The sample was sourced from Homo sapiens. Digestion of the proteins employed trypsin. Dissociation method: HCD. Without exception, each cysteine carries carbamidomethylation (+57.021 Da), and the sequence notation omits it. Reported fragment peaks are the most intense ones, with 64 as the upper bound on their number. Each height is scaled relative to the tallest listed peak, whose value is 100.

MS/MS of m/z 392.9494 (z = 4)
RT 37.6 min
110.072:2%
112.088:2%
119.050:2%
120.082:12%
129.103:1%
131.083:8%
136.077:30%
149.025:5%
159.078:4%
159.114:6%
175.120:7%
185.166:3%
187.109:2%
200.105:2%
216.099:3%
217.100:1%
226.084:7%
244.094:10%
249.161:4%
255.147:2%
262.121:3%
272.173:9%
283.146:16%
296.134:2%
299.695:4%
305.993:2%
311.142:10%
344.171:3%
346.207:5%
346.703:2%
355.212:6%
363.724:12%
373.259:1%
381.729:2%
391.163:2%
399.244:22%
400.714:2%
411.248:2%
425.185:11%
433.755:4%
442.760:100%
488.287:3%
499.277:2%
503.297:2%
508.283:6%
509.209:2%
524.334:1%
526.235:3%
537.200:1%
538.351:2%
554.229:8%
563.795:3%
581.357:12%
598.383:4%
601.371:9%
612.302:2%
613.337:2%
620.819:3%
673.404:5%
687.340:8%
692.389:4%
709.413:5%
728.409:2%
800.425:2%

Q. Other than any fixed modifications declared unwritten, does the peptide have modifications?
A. No, none.

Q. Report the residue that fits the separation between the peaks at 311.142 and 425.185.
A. The gap amounts to 114.043; the matching residue is asparagine (N) at residue mass 114.043.

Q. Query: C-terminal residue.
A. That is arginine (R).

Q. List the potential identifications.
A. {"YFNEMSAQGLRPR": "99%"}

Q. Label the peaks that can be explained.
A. 442.760 = y8++; 136.077 = Y immonium; 399.244 = y7++; 283.146 = a2; 120.082 = F immonium; 581.357 = y5-NH3; 363.724 = y6++; 425.185 = b3; 311.142 = b2; 244.094 = int NE; 272.173 = y2; 131.083 = int SA-CO; 554.229 = b4; 175.120 = y1; 226.084 = int NE-H2O; 355.212 = y6-NH3++; 508.283 = y9++; 709.413 = y6-NH3; 299.695 = y5++; 598.383 = y5; 433.755 = y8-H2O++; 159.078 = int SA; 563.795 = y10-H2O++; 526.235 = a4; 262.121 = int FN; 620.819 = y11-H2O++; 216.099 = int NE-CO; 255.147 = y2-NH3; 411.248 = y3-NH3; 499.277 = y9-H2O++; 391.163 = int FNE; 112.088 = R-NH3 immonium; 200.105 = int AQ; 537.200 = b4-NH3; 524.334 = y4-NH3